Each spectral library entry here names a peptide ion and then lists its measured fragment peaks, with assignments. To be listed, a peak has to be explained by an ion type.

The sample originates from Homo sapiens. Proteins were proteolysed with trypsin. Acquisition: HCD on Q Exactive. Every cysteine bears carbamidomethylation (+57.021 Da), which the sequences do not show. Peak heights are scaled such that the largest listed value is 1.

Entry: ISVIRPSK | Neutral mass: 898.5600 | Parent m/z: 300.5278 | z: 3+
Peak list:
112.087 <0.095> "imm(R-NH3)"
129.102 <0.262> "y1-H2O"
130.086 <0.192> "y1-NH3"
147.113 <0.202> "y1"
173.128 <0.042> "a2"
201.123 <0.031> "b2"
234.144 <0.104> "y2"
313.188 <0.031> "y3-H2O"
331.198 <0.236> "y3"
350.227 <0.045> "y6 2+"
369.259 <0.031> "internal-VIR"
469.290 <0.040> "y4-H2O"
470.273 <0.095> "y4-NH3"
487.299 <0.258> "y4"
582.370 <0.122> "y5-H2O"
583.364 <0.106> "y5-NH3"
600.382 <1.000> "y5"
699.453 <0.043> "y6"
Estimated probability: 99%

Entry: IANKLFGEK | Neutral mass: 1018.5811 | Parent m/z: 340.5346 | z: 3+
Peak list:
102.055 <0.050> "imm(E)"
120.081 <0.473> "imm(F)"
129.102 <1.000> "y1-H2O"
130.087 <0.324> "y1-NH3"
147.113 <0.437> "y1"
157.133 <0.116> "a2"
186.087 <0.029> "internal-AN"
205.097 <0.048> "internal-FG"
233.164 <0.037> "internal-LF-CO"
243.145 <0.038> "internal-NK"
258.144 <0.105> "y2-H2O"
261.159 <0.047> "internal-LF"
276.155 <0.028> "y2"
318.180 <0.033> "internal-LFG"
333.176 <0.255> "y3"
334.141 <0.040> "internal-FGE"
356.230 <0.029> "internal-NKL"
361.214 <0.030> "y6 2+"
409.723 <0.042> "y7-NH3 2+"
410.240 <0.036> "b4-NH3"
480.245 <0.385> "y4"
593.331 <0.229> "y5"
721.422 <0.054> "y6"
Estimated probability: 99%